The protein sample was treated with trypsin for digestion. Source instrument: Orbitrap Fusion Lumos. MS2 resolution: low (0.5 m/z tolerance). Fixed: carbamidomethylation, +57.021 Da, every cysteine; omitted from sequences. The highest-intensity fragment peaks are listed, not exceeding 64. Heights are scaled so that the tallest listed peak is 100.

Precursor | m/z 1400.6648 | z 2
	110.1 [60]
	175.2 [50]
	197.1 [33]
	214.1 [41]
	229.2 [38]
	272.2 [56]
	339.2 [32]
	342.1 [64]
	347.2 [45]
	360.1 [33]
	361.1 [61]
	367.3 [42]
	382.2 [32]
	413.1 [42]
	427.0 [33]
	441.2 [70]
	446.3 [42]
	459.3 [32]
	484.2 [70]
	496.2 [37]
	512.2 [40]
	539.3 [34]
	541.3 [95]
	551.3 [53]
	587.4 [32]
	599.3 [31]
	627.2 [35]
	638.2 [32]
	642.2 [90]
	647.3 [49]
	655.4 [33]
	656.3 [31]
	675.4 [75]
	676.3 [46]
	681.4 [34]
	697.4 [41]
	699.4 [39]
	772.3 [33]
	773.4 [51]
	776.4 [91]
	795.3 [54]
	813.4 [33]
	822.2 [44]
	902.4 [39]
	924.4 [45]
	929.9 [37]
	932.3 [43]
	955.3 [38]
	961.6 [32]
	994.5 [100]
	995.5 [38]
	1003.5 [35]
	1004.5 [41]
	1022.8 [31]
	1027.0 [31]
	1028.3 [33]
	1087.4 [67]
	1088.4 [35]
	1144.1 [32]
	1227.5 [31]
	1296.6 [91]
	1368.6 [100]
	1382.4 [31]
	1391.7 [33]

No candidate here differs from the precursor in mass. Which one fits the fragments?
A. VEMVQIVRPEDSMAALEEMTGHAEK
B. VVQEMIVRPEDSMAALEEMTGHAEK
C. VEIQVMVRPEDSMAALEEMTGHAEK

VEMVQIVRPEDSMAALEEMTGHAEK, option A.

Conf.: firm, 99%
Annotated peaks:
y3 +AEK: 347.2
y4 +H: 484.2
y5 +G: 541.3
y6 +T: 642.2
y7 +M: 773.4
y8 +E: 902.4
b2 +VE: 229.2
b3 +M: 360.1
b4 +V: 459.3
b5 +Q: 587.4
b8 +IVR: 955.3
b11 +PED: 1296.6
b3-18: 342.1
b4-18: 441.2
precursor-18^2: 1391.7
immonium H: 110.1